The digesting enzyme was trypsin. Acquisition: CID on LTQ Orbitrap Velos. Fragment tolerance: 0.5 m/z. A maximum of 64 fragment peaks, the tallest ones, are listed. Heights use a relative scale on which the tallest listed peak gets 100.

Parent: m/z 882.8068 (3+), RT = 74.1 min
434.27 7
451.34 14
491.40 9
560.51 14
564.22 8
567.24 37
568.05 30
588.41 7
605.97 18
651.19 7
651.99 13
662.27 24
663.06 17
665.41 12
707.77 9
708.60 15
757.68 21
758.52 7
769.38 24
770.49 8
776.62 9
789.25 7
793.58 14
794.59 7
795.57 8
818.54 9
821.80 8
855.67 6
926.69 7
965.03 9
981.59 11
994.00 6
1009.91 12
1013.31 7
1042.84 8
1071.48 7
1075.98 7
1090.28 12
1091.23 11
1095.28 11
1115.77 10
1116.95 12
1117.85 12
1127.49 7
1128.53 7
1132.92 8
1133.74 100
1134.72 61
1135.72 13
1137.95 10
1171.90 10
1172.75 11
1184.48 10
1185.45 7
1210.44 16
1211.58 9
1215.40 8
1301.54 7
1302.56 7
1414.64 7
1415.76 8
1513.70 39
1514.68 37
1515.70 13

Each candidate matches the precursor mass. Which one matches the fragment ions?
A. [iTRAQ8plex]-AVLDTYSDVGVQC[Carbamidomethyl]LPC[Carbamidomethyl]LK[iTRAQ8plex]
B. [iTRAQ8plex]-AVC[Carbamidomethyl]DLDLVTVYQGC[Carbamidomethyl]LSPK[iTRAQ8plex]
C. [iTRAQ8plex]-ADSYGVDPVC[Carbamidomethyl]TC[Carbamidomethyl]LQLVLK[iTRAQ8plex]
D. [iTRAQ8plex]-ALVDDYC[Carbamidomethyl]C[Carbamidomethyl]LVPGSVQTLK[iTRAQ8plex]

Option D: [iTRAQ8plex]-ALVDDYC[Carbamidomethyl]C[Carbamidomethyl]LVPGSVQTLK[iTRAQ8plex]. Counting the matched b and y ions gives 5 for A, 3 for B, 7 for C and 13 for D.

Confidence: secure, 99%
Fragment ions:
y8+: 1133.74
y8+ M+1: 1134.72
b10+: 1513.70
y8++: 567.24
b10+ M+1: 1514.68
b10++: 757.68
y4+: 793.58
y1+: 451.34
a3+: 560.51
y3+: 665.41
b6+: 981.59
y8-H2O+: 1115.77
b6++: 491.40
b9++: 707.77
b5+: 818.54
y1-NH3+: 434.27
b3+: 588.41
b8+: 1301.54
y4+ M+1: 794.59
b8+ M+1: 1302.56
b9+: 1414.64